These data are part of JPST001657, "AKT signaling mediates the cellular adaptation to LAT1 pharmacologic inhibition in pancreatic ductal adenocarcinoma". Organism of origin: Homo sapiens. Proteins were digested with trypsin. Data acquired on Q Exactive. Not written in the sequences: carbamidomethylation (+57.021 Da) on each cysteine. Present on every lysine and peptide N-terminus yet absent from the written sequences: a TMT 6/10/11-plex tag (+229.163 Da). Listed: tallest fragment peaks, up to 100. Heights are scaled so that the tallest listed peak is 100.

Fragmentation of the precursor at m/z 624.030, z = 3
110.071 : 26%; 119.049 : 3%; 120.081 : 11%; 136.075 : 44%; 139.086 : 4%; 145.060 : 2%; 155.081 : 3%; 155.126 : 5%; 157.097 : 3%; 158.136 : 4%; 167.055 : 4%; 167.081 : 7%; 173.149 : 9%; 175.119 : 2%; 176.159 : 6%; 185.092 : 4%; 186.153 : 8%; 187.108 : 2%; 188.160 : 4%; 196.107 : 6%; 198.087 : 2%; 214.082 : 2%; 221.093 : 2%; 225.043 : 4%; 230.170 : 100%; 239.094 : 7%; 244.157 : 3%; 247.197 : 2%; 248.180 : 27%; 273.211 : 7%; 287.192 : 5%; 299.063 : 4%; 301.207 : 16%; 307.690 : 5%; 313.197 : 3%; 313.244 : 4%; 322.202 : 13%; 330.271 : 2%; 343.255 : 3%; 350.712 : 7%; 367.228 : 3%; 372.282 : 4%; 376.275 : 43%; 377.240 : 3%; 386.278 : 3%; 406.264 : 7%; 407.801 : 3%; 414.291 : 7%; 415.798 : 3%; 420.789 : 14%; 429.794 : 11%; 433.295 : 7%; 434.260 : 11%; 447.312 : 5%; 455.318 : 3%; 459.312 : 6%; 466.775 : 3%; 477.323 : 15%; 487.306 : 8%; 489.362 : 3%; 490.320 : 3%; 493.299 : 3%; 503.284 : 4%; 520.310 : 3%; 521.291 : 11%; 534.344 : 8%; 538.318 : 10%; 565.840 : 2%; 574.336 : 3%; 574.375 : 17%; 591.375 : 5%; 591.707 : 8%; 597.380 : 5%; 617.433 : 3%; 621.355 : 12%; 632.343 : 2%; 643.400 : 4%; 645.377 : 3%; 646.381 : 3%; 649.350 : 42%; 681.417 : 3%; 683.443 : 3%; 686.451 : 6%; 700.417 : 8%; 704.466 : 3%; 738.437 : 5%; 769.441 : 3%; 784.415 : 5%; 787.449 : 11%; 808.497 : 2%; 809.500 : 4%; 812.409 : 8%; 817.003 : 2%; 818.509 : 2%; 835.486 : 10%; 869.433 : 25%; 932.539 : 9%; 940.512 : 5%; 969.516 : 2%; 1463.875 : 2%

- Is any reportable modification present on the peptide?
  Yes, this peptide carries phosphorylation on S4.

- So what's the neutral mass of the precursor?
  The calculation (m/z − 1.00728) × 3 returns 1869.068 Da.

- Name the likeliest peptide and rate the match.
  AIKS[+79.9663]PPGFSAK
Posterior probability: 0.99

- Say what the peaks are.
  - immonium F, 120.081
- whole tag, 230.170
- a1+, 273.211
- b1+, 301.207
- y1+, 376.275
- b3++, 386.278
- b2+, 414.291
- b4-H3PO4++, 420.789
- y2+, 447.312
- y7++, 466.775
- y3+, 534.344
- p-H3PO4+++, 591.375
- p-H3PO4+++ isotope, 591.707
- y4+, 681.417
- y5+, 738.437
- y6+, 835.486
- y7+, 932.539

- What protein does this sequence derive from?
  Protein Wiz (WIZ, O95785), residues 965 to 975.

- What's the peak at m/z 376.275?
  That's y1+ at m/z 376.275, in other words the last residue (K), charge 1+.

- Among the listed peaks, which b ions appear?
  b1, b2 and b3.

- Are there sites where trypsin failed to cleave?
  1 in total, after K3.